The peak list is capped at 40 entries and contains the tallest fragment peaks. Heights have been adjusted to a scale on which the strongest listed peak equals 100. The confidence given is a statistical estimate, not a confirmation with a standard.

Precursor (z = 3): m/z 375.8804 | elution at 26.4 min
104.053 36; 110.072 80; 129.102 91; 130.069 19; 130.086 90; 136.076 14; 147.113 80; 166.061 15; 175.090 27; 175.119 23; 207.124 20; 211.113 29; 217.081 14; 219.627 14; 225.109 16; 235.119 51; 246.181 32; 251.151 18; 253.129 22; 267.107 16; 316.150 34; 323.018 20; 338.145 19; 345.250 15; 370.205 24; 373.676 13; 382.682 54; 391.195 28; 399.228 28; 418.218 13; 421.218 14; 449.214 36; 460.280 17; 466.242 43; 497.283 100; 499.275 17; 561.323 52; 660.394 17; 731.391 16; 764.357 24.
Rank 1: KAEHVTDVVK
Chance of being right: 0.99
Runners-up: none in contention
Mods: none | Elemental formula: C49H84N14O16 | Mass error: +0.4 ppm | Explained intensity: 64% | Protein match: Tumor protein p73 (TP73, O15350) | Location: 183-192 | Observed mass: 1124.619 Da | Order taken from the database: A2-E3
Ion assignments: imm H 110.072, y1-H2O 129.102, y1-NH3 130.086, y1 147.113, int. TD 217.081, b4-NH3^2 225.109, y2 246.181, int. EH 267.107, int. VTD 316.150, int. AEH 338.145, y3 345.250, p-NH3^3 370.205, b7-NH3^2 382.682, b7^2 391.195, y7^2 399.228, b4-NH3 449.214, y4 460.280, b4 466.242, y9^2 499.275, y5 561.323, y6 660.394, b7-NH3 764.357

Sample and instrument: This one is from Homo sapiens. Proteolysis: trypsin. The instrument in this experiment was Q Exactive HF; ions were fragmented by HCD.